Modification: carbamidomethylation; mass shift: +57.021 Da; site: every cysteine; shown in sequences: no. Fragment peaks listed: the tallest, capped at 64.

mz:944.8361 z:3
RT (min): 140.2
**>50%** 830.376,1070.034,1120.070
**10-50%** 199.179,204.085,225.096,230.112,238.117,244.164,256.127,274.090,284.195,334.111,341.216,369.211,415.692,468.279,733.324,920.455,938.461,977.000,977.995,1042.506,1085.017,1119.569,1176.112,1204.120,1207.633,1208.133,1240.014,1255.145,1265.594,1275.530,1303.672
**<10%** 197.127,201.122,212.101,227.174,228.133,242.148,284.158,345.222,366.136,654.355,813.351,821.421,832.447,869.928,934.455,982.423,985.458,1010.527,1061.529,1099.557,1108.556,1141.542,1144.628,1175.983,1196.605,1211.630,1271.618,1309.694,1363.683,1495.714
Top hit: LLPSALVWITSRPAAANQIPPSCVDR
Certainty: 90%
Mods: only the fixed ones | Chemical formula: C126H206N36O36S | Monoisotopic mass: 2831.5116 Da | Error: -8.9 ppm | Bonds covered: 12 of 25 | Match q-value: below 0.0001 | Observed mass: 2831.486 Da | Residues whose order the peaks leave open: S11-R12, P13-I19, P21-R26
Identified fragments:
  199.18 a2
  227.17 b2
  238.12 PSA-H2O internal
  256.13 PSA internal
  284.20 ALV internal
  369.21 LPSA internal
  415.69 y7(2+)
  468.28 PSALV internal
  654.36 PSALVW internal
  733.32 y6
  813.35 y7-NH3
  830.38 y7
  869.93 y16(2+)
  920.46 y17(2+)
  977.00 y18(2+)
  1061.53 y19-NH3(2+)
  1070.03 y19(2+)
  1119.57 y20(2+)
  1120.07 y20(2+)+i
  1176.11 y21(2+)
  1211.63 y22(2+)
  1255.15 y23(2+)
  1303.67 y24(2+)
  1495.71 y14

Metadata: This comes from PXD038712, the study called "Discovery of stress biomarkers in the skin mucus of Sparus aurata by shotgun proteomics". The material is from Sparus aurata. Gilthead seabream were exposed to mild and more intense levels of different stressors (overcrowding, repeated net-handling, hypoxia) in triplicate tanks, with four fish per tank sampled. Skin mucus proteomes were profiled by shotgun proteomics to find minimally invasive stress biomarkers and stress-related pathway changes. Skin mucus diluted, solubilised with DTT/EDTA buffer, cleaned up with a 2D clean-up kit, SP3 preparation, trypsin/LysC digestion; nanoLC C18 (50 cm) on Q Exactive, positive DDA top-10 HCD. Digestion of the proteins employed trypsin. Which instrument? Q Exactive.